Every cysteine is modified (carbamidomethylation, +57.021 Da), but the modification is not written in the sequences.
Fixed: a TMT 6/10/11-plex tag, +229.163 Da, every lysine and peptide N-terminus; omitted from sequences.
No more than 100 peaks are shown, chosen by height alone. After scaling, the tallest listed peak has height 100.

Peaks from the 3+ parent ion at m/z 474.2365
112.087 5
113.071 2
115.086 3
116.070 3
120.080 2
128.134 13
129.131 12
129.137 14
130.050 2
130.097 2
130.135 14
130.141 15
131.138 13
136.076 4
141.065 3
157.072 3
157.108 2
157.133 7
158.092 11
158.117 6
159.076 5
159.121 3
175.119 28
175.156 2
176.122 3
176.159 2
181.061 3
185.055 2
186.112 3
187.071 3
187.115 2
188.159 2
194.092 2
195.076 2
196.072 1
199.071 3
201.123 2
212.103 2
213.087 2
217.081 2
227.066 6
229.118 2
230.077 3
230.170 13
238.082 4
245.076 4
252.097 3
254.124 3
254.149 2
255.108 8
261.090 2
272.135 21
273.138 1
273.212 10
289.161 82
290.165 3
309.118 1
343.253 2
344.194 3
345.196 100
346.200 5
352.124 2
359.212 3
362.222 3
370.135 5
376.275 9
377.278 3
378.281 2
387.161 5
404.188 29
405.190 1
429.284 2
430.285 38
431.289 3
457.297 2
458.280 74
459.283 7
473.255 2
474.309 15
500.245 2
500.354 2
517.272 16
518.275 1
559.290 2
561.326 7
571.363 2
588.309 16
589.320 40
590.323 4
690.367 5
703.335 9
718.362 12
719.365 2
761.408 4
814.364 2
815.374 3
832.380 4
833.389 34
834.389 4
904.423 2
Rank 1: DIMEDAIDNR [99%]
Chemical formula: C55[13C]4H98N15[15N]O22S; Bond coverage: 9 of 9; Source protein: Syntaxin-binding protein 3 (STXBP3, O00186); Residues: 480-489; Taxon: Homo sapiens; Precursor neutral mass: 1419.688 Da
Marked peaks: 112.087 -> imm(R-NH3), 128.134 -> tag reporter, 129.131 -> tag reporter, 129.137 -> tag reporter, 130.135 -> tag reporter, 130.141 -> tag reporter, 131.138 -> tag reporter, 157.108 -> y1-H2O+, 158.092 -> y1-NH3+, 159.076 -> int DA-CO, 175.119 -> y1+, 176.122 -> y1+ M+1, 187.071 -> int DA, 201.123 -> int ID-CO, 217.081 -> int ED-CO, 227.066 -> int ED-H2O, 229.118 -> int ID, 230.077 -> int DN, 230.170 -> cleaved tag, 245.076 -> int ED, 261.090 -> int ME, 272.135 -> y2-NH3+, 273.138 -> y2-NH3+ M+1, 289.161 -> y2+, 290.165 -> y2+ M+1, 345.196 -> b1+, 346.200 -> b1+ M+1, 387.161 -> y3-NH3+, 404.188 -> y3+, 405.190 -> y3+ M+1, 430.285 -> a2+, 431.289 -> a2+ M+1, 458.280 -> b2+, 459.283 -> b2+ M+1, 500.245 -> y4-NH3+, 517.272 -> y4+, 518.275 -> y4+ M+1, 561.326 -> a3+, 588.309 -> y5+, 589.320 -> b3+, 590.323 -> b3+ M+1, 690.367 -> a4+, 703.335 -> y6+, 718.362 -> b4+, 719.365 -> b4+ M+1, 814.364 -> y7-H2O+, 815.374 -> b5-H2O+, 832.380 -> y7+, 833.389 -> b5+, 834.389 -> b5+ M+1, 904.423 -> b6+

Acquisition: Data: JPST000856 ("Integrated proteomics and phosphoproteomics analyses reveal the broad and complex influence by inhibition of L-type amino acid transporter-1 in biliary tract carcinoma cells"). Sample source (organism): Homo sapiens. Sample details: strain: KKU-213; material: biliary tract cancer cells; extract: whole proteome. The digestion used trypsin. Which instrument? Q Exactive.